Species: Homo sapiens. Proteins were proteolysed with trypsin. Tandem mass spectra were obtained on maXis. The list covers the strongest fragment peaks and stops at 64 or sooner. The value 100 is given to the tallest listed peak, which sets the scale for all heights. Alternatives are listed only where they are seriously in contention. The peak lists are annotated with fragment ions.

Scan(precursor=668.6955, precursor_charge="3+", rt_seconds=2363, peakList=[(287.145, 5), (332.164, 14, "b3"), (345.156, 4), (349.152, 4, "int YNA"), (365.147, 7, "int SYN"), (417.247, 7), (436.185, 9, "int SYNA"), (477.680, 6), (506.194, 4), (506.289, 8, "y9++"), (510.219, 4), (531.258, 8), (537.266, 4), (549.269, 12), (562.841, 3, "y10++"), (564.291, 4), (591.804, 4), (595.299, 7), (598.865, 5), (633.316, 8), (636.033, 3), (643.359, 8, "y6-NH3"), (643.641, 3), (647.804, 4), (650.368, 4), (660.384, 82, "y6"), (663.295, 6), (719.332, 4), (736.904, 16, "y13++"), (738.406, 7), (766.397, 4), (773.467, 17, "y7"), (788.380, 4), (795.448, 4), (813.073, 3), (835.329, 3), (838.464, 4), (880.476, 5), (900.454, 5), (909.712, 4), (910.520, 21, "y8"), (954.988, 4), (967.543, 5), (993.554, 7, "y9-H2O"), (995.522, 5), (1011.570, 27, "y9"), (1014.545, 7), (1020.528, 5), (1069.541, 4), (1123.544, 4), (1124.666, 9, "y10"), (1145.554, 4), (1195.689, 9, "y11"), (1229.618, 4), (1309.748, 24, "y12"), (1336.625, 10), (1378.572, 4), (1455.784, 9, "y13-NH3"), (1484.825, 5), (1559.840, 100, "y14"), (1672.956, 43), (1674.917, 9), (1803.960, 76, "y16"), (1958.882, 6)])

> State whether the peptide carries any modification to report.
Negative.

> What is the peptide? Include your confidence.
SLMLSYNAITHLPAGIFR (0.99)

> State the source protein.
Carboxypeptidase N subunit 2 (CPN2, P22792), residues 317 to 334.

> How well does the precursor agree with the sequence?
The error is -0.8 ppm relative to the theoretical m/z of 668.6960.

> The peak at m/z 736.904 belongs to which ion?
The annotation at m/z 736.904 is y13++, which stands for the last 13 residues (YNAITHLPAGIFR), charge 2+.